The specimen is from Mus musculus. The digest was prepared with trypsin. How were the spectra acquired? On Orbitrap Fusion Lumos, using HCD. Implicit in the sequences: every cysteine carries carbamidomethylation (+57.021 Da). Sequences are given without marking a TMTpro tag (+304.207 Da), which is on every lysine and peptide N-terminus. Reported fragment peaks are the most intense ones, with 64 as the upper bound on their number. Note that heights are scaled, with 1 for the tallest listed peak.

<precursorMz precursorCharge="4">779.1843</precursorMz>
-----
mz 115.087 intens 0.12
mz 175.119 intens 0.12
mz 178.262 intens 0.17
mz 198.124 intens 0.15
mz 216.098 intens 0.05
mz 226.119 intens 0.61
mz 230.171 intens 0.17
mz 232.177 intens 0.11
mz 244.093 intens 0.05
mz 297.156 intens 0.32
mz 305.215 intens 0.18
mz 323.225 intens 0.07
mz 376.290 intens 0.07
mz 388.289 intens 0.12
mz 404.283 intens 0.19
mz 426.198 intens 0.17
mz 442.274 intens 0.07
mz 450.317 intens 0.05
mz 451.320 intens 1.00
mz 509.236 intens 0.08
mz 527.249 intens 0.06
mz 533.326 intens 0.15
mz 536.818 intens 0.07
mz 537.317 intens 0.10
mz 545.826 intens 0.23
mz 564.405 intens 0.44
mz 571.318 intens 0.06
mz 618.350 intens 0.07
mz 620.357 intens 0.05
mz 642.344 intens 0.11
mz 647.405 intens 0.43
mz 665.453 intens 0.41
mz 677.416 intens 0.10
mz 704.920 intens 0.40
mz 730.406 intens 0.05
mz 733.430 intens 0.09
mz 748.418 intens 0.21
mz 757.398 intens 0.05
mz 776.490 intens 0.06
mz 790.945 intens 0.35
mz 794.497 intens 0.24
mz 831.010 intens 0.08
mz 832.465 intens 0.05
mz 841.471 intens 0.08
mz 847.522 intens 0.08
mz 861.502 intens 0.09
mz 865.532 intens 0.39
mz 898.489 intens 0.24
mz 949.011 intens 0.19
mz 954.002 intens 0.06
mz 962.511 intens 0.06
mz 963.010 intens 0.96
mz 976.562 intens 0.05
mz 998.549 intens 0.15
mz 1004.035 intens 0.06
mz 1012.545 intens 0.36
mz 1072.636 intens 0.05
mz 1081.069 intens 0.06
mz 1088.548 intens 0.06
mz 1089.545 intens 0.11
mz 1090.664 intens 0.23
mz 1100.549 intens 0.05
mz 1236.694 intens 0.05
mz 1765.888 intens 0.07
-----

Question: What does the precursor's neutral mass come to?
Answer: 3112.708 Da, found by subtracting 1.00728 from the m/z and multiplying the difference by 4.

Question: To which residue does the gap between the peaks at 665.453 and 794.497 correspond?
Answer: Delta = 129.044; match: glutamate (E) (residue mass 129.043).

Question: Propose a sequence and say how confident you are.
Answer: VESQLKDGDTNEVPQAETLK
Certainty: 99%
Competing matches: none close

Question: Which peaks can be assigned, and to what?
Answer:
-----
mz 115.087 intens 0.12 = ?
mz 175.119 intens 0.12 = ?
mz 178.262 intens 0.17 = ?
mz 198.124 intens 0.15 = internal-PQ-CO
mz 216.098 intens 0.05 = internal-SQ
mz 226.119 intens 0.61 = internal-PQ
mz 230.171 intens 0.17 = ?
mz 232.177 intens 0.11 = ?
mz 244.093 intens 0.05 = internal-NE
mz 297.156 intens 0.32 = internal-PQA
mz 305.215 intens 0.18 = tag ion
mz 323.225 intens 0.07 = ?
mz 376.290 intens 0.07 = a1
mz 388.289 intens 0.12 = ?
mz 404.283 intens 0.19 = b1
mz 426.198 intens 0.17 = internal-PQAE
mz 442.274 intens 0.07 = ?
mz 450.317 intens 0.05 = ?
mz 451.320 intens 1.00 = y1
mz 509.236 intens 0.08 = ?
mz 527.249 intens 0.06 = internal-PQAET
mz 533.326 intens 0.15 = b2
mz 536.818 intens 0.07 = y7-H2O++
mz 537.317 intens 0.10 = y7-NH3++
mz 545.826 intens 0.23 = y7++
mz 564.405 intens 0.44 = y2
mz 571.318 intens 0.06 = ?
mz 618.350 intens 0.07 = ?
mz 620.357 intens 0.05 = b3
mz 642.344 intens 0.11 = ?
mz 647.405 intens 0.43 = b6++
mz 665.453 intens 0.41 = y3
mz 677.416 intens 0.10 = ?
mz 704.920 intens 0.40 = b7++
mz 730.406 intens 0.05 = b4-H2O
mz 733.430 intens 0.09 = b8++
mz 748.418 intens 0.21 = b4
mz 757.398 intens 0.05 = ?
mz 776.490 intens 0.06 = y4-H2O
mz 790.945 intens 0.35 = b9++
mz 794.497 intens 0.24 = y4
mz 831.010 intens 0.08 = ?
mz 832.465 intens 0.05 = b10-H2O++
mz 841.471 intens 0.08 = b10++
mz 847.522 intens 0.08 = y5-H2O
mz 861.502 intens 0.09 = b5
mz 865.532 intens 0.39 = y5
mz 898.489 intens 0.24 = b11++
mz 949.011 intens 0.19 = ?
mz 954.002 intens 0.06 = b12-H2O++
mz 962.511 intens 0.06 = ?
mz 963.010 intens 0.96 = b12++
mz 976.562 intens 0.05 = y6-NH3
mz 998.549 intens 0.15 = ?
mz 1004.035 intens 0.06 = b13-NH3++
mz 1012.545 intens 0.36 = b13++
mz 1072.636 intens 0.05 = y7-H2O
mz 1081.069 intens 0.06 = ?
mz 1088.548 intens 0.06 = ?
mz 1089.545 intens 0.11 = ?
mz 1090.664 intens 0.23 = ?
mz 1100.549 intens 0.05 = ?
mz 1236.694 intens 0.05 = ?
mz 1765.888 intens 0.07 = ?
-----

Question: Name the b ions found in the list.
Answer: b1, b2, b3, b4, b5, b6, b7, b8, b9, b10, b11, b12 and b13.

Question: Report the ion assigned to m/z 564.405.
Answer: The peak at m/z 564.405 comes from y2, that is, the last 2 residues (LK), charge 1+.

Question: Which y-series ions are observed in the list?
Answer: y1, y2, y3, y4, y5 and y7.